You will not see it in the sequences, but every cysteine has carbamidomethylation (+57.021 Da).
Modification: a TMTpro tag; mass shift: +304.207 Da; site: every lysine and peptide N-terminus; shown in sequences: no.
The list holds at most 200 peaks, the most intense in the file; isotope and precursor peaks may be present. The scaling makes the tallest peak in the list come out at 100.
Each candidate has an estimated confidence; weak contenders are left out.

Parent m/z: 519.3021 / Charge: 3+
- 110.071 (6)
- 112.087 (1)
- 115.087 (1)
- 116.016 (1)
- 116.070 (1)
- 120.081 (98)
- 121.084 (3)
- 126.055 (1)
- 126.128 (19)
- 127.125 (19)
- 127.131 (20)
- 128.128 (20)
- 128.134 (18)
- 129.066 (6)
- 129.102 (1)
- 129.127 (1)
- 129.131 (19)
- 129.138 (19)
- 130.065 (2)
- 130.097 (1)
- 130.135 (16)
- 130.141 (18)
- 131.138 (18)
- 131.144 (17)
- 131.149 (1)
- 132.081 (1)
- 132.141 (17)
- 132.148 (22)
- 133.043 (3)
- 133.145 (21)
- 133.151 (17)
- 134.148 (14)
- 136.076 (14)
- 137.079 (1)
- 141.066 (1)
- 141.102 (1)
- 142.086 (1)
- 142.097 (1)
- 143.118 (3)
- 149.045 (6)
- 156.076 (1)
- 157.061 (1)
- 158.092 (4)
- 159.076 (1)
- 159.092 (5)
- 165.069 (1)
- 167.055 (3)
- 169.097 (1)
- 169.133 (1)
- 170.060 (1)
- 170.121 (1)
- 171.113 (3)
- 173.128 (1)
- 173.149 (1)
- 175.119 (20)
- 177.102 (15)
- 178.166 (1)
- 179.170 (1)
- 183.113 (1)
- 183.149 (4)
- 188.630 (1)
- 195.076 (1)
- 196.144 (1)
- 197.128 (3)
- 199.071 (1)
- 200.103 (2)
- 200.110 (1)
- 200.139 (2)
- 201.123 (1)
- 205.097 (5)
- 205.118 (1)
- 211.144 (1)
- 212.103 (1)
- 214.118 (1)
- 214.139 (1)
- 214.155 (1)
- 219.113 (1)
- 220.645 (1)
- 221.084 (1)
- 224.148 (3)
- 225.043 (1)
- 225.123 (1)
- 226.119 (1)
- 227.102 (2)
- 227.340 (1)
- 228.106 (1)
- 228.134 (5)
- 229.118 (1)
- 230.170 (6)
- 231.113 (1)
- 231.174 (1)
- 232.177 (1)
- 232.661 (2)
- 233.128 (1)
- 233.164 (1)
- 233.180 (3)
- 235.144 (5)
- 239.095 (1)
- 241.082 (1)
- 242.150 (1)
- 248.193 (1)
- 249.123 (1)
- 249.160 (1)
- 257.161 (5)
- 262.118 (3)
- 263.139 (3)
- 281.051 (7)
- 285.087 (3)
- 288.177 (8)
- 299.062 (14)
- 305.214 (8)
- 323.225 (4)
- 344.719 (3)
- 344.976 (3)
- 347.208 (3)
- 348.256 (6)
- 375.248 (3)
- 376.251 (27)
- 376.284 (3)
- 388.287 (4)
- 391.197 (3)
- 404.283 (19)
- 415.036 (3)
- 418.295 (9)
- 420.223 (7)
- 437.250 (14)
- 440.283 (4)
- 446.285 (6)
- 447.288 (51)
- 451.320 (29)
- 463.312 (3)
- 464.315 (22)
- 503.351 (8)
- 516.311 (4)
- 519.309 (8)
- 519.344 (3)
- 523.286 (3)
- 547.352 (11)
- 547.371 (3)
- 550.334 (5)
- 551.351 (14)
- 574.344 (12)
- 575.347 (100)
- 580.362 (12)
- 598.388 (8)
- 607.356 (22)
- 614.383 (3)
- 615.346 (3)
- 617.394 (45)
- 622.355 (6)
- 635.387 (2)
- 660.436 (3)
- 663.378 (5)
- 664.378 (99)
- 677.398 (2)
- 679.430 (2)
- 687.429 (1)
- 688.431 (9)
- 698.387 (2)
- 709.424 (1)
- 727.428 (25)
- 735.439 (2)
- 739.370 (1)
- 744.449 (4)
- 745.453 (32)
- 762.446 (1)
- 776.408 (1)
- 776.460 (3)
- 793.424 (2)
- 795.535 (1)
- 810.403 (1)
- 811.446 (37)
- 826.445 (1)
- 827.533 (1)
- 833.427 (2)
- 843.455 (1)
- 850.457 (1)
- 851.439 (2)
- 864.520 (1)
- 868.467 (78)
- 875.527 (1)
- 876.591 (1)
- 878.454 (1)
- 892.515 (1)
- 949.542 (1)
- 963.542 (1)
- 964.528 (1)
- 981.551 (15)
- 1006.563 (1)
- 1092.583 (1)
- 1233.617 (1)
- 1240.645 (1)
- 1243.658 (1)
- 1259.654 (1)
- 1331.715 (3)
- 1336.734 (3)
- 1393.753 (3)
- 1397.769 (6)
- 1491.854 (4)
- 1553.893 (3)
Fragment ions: 175.119 is y1 +R; 437.250 is y3 +YV; 550.334 is y4 +I; 607.356 is y5 +G; 664.378 is y6 +G; 811.446 is y7 +F; 868.467 is y8 +G; 981.551 is y9 +L; 376.251 is b1 +A; 447.288 is b2 +A; 575.347 is b3 +Q; 688.431 is b4 +L; 745.453 is b5 +G; 892.515 is b6 +F; 949.542 is b7 +G; 1006.563 is b8 +G; 158.092 is y1-NH3; 257.161 is y2-NH3; 420.223 is y3-NH3; 851.439 is y8-NH3; 964.528 is y9-NH3; 1092.583 is y10-NH3; 348.256 is a1; 547.352 is a3; 660.436 is a4; 864.520 is a6; 143.118 is LG-CO internal; 171.113 is LG internal; 177.102 is GF-CO internal; 200.103 is AQ internal; 205.097 is GF internal; 214.155 is QL-CO internal; 228.134 is GGI internal; 235.144 is YV-CO internal; 242.150 is QL internal; 262.118 is GFG internal; 263.139 is YV internal; 391.197 is GGIY internal; 112.087 is R-NH3 immonium; 120.081 is F immonium; 136.076 is Y immonium; 305.214 is tag ion; 126.128 is reporter; 127.125 is reporter; 127.131 is reporter; 128.128 is reporter; 128.134 is reporter; 129.127 is reporter; 129.131 is reporter; 129.138 is reporter; 130.135 is reporter; 130.141 is reporter; 131.138 is reporter; 131.144 is reporter; 131.149 is reporter; 132.141 is reporter; 132.148 is reporter; 133.145 is reporter; 133.151 is reporter; 134.148 is reporter; 121.084 is F immonium isotope; 137.079 is Y immonium isotope
First choice: AAQLGFGGIYVR
Posterior probability: 0.99
PTMs: only the fixed ones | Elemental formula: C66[13C]7H115N17[15N]2O18 | Precursor error: +0.1 ppm | Intensity explained: 69% | Bonds covered: 10 of 11 | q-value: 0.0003 | Observed mass: 1554.884 Da

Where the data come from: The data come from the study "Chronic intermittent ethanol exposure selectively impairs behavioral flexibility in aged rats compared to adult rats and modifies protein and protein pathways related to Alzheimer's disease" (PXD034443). Sample from Rattus norvegicus. Conditions of this sample: material: hippocampus; time: young adult (8 weeks old at start); tmt mix: ethanol gavage and water gavage rats; fraction: 15. Digestion of the proteins employed trypsin. MS/MS acquired on Q Exactive HF.